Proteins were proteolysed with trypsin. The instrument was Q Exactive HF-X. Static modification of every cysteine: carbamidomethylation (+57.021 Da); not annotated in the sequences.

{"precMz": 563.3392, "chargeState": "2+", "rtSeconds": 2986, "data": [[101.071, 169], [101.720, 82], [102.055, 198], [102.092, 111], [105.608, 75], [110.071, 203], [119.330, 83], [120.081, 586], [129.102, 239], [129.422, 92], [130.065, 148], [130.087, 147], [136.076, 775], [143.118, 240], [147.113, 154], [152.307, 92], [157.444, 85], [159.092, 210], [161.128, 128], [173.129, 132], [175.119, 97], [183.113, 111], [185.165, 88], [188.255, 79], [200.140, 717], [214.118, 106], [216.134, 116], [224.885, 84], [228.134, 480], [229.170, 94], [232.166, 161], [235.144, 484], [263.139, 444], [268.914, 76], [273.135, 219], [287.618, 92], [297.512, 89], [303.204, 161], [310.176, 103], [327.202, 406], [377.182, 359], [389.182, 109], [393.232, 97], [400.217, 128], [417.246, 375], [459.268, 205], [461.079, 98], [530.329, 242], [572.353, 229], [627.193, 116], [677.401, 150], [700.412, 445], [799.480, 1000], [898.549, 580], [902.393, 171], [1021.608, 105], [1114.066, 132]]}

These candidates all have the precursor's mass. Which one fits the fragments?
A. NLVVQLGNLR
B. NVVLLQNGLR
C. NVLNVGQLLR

A, NLVVQLGNLR.

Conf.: very high
Fragment annotation: {"immonium Q": 101.071, "y1+": 175.119, "a2+": 200.140, "b2+": 228.134, "b3-NH3+": 310.176, "b3+": 327.202, "y4+": 459.268, "y5+": 572.353, "y6+": 700.412, "y7+": 799.480, "y8+": 898.549}